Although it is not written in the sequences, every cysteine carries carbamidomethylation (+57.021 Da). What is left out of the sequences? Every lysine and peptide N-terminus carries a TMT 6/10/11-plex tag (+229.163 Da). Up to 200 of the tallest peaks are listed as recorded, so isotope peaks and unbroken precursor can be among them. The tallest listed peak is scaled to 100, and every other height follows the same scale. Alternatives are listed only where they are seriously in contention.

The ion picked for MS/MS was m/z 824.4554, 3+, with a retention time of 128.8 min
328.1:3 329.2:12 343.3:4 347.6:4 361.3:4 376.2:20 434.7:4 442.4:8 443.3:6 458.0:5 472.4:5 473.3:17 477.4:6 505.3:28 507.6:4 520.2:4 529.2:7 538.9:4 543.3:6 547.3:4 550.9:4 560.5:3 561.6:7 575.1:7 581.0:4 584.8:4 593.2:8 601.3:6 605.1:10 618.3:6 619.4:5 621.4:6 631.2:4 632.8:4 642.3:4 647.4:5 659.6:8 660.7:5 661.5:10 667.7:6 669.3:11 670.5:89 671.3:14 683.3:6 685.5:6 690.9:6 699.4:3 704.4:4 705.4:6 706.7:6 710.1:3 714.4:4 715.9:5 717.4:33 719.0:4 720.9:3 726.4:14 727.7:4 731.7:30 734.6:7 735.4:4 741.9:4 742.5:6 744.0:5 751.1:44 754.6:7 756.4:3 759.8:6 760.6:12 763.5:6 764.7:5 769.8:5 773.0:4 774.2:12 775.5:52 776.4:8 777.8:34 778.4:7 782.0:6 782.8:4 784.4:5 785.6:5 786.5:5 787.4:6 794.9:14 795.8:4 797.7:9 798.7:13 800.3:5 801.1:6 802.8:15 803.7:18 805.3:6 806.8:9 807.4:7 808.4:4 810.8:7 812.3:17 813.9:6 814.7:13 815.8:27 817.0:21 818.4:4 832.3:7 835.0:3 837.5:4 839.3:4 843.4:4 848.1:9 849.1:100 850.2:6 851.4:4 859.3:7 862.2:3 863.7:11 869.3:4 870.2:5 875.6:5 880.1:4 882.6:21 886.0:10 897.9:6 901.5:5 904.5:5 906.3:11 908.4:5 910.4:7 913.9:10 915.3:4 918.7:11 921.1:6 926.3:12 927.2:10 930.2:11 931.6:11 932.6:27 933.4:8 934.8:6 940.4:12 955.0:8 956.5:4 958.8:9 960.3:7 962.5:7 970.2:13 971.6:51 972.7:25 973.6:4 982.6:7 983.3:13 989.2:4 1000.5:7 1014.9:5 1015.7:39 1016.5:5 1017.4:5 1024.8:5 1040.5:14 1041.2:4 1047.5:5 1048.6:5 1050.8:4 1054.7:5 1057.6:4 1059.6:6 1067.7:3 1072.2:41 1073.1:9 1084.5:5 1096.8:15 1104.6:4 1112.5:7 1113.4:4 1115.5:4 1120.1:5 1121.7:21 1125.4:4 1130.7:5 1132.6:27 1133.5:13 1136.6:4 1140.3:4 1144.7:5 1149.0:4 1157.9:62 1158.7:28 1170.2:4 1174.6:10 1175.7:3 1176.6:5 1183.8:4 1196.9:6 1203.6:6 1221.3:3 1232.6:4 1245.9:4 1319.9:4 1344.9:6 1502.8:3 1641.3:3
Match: VLSMDGAGGDVLRPPLAGCK [near certain]
Mods: only the fixed ones; Elemental formula: C101[13C]8H185N27[15N]2O31S2; Precursor error: +0.1 ppm; Taxon: Homo sapiens; Neutral mass: 2470.344 Da
Fragment ions: 376.2: y1 +K | 971.6: y7 | 670.5: y10++ +VLR | 849.1: y15++ | 1015.7: y18++ +SMD | 1072.2: y19++ +L | 329.2: b1 +V | 442.4: b2 +L | 775.5: b5 +SMD | 1132.6: b10 | 751.1: b13++ +VLR | 848.1: b15++ +PP | 940.4: b17++ +LA | 776.4: b5 isotope | 972.7: y7 isotope | 1133.5: b10 isotope

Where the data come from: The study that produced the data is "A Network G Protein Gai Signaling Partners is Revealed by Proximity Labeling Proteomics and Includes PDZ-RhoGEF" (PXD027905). Sampled organism(s): Homo sapiens. Reduction with DTT, chloroacetamide alkylation, trypsin digestion, C18 desalting, TMT10plex labeling, pooled, high-pH reversed-phase fractionation into 8 fractions; nano-LC C18 50 cm, Orbitrap Fusion, multinotch SPS-MS3 quantitation. Peptides were generated by digestion with trypsin. For these measurements the instrument was Orbitrap Fusion and fragmentation was done by CID. MS2 resolution: low (0.5 m/z tolerance).